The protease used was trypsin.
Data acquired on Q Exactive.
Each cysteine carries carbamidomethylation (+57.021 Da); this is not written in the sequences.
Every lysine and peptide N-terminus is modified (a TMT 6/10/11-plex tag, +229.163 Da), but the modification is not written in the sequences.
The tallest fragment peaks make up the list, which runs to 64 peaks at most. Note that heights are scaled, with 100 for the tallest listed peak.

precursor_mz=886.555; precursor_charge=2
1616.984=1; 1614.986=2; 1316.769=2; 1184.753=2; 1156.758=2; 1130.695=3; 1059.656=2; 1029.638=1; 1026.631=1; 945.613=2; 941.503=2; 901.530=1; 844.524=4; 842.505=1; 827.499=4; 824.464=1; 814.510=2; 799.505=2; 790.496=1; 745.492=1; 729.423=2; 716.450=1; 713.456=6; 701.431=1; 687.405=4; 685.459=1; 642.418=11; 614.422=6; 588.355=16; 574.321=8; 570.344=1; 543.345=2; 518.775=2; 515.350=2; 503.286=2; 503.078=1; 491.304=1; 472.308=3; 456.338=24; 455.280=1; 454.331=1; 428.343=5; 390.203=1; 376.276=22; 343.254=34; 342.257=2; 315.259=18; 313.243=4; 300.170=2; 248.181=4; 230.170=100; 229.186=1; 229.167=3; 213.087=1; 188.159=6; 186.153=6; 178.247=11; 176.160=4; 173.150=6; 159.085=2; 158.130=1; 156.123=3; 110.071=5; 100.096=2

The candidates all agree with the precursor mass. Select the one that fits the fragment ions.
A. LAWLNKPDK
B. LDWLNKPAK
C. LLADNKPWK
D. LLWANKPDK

The answer is LLWANKPDK, option D. b and y ion matches: 9 for A, 2 for B, 5 for C and 13 for D.

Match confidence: confident
Ion assignments: 376.276 y1+, 491.304 y2+, 588.355 y3+, 945.613 y4+, 1059.656 y5+, 1130.695 y6+, 1316.769 y7+, 343.254 b1+, 456.338 b2+, 642.418 b3+, 713.456 b4+, 827.499 b5+, 1184.753 b6+, 570.344 y3-H2O+, 315.259 a1+, 428.343 a2+, 614.422 a3+, 685.459 a4+, 799.505 a5+, 1156.758 a6+, 213.087 int PD, 300.170 int LW, 472.308 int NK, 543.345 int ANK, 729.423 int WANK, 230.170 intact tag